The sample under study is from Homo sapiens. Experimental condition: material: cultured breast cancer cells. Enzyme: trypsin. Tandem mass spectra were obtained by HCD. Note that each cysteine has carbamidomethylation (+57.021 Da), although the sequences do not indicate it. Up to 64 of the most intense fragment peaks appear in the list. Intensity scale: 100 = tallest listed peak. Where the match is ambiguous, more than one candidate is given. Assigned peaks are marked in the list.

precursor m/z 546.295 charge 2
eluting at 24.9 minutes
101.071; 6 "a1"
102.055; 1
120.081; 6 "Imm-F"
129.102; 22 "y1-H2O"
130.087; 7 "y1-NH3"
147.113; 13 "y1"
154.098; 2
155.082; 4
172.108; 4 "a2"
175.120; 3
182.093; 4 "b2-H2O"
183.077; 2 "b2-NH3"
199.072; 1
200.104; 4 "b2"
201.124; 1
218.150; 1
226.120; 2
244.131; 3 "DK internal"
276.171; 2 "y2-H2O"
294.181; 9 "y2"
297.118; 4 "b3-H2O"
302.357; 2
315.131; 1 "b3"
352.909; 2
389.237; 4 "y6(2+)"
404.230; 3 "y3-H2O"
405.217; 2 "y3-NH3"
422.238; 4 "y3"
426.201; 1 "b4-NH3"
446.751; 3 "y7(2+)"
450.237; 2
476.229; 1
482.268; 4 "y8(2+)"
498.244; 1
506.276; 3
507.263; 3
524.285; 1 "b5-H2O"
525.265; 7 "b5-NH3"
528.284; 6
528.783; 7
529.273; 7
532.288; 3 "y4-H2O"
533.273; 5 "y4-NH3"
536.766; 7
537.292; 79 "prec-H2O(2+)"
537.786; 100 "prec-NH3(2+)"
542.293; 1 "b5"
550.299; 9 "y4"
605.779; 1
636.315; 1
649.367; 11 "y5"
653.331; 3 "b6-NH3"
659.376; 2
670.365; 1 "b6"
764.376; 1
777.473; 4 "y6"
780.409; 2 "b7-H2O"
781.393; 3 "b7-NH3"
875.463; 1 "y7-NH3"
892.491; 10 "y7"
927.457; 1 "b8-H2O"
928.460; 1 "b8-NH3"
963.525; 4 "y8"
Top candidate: QADKVQQFK
Posterior probability: 0.99
Theoretical neutral mass: 1090.5771 Da; Cleavages seen: 8 of 8; From protein: Phosphorylase b kinase regulatory subunit beta (PHKB, Q93100); Location: 132-140; Species: Homo sapiens; Observed mass: 1090.575 Da; Residues the ladder does not order: none